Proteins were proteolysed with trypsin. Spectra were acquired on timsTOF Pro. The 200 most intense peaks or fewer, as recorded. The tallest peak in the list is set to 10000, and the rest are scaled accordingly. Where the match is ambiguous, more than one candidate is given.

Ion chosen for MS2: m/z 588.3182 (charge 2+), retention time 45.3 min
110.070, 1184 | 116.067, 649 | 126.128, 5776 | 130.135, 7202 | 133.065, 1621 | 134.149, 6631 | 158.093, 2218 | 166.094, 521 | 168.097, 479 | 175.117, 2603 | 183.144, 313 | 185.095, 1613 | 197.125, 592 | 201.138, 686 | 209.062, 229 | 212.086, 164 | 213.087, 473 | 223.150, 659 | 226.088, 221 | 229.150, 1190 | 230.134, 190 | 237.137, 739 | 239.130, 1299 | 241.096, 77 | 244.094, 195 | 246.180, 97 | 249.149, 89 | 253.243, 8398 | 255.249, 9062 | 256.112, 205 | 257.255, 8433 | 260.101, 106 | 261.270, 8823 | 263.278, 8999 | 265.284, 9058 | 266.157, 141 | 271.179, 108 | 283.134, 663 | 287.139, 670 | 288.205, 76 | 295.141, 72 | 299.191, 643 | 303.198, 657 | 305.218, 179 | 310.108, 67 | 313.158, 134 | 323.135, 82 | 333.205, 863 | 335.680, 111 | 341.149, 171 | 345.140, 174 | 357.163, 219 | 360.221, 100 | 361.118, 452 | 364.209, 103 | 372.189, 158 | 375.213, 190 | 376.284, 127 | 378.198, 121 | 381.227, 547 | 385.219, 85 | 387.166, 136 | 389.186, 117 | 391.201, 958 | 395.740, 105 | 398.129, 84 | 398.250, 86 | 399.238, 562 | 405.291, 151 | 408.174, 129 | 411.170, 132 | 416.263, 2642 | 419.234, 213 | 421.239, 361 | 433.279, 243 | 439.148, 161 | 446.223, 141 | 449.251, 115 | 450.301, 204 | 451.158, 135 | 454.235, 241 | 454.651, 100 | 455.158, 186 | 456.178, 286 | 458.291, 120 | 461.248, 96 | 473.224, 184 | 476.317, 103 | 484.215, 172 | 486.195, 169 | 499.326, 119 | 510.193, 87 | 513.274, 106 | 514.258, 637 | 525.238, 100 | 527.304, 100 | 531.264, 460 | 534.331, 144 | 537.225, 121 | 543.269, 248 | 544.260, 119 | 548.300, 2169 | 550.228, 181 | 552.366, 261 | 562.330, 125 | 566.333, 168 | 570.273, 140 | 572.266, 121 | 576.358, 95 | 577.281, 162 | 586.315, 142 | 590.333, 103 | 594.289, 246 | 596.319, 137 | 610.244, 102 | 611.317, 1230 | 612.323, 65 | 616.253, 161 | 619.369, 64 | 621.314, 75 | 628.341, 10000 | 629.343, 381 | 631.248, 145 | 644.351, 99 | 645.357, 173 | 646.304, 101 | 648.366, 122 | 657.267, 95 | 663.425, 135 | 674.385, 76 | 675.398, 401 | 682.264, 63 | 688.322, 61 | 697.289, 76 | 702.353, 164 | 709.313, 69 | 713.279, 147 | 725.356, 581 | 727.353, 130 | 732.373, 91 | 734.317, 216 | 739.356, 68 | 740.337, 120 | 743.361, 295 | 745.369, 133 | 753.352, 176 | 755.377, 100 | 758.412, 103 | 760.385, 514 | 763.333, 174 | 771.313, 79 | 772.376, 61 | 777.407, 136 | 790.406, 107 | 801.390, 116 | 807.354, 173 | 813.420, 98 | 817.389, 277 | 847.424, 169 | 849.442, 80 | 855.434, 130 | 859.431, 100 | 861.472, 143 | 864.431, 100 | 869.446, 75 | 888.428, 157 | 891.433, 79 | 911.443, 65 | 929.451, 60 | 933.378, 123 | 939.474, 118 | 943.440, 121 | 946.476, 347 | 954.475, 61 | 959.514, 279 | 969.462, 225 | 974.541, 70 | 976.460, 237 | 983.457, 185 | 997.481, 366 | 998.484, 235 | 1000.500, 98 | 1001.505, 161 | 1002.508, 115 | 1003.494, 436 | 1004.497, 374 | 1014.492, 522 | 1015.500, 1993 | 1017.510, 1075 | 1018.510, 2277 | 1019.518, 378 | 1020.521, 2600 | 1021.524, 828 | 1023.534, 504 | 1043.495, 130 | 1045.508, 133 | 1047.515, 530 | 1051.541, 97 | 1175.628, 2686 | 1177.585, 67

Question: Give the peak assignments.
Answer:
175.117  y(1)
288.205  y(2)
416.263  y(3)
628.341  y(5)
743.361  y(6)
372.189  y(6) 2+
433.279  b(1)
548.300  b(2)
645.357  b(3)
760.385  b(4)
888.428  b(5)
1001.505  b(6)
158.093  y(1)-NH3
271.179  y(2)-NH3
398.250  y(3)-H2O
399.238  y(3)-NH3
513.274  y(4)-H2O
514.258  y(4)-NH3
611.317  y(5)-NH3
725.356  y(6)-H2O
531.264  b(2)-NH3
1175.628  p
126.128  reporter
130.135  reporter
134.149  reporter
612.323  y(5)-NH3 13C
629.343  y(5) 13C
1002.508  b(6) 13C

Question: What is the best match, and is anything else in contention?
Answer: [+304.2071]-QDPDQLR
Probability correct: 0.95

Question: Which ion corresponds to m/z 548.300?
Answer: Peak m/z 548.300 -> b(2): the first 2 residues (QD), charge 1+.

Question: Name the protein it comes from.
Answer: Dipeptidyl peptidase 3 (H671_3g10129, A0A061IAX6), residues 95 to 101 (shared; other genes: 1).

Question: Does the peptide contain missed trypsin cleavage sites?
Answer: Zero.

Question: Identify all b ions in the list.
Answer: b1, b2, b3, b4, b5 and b6.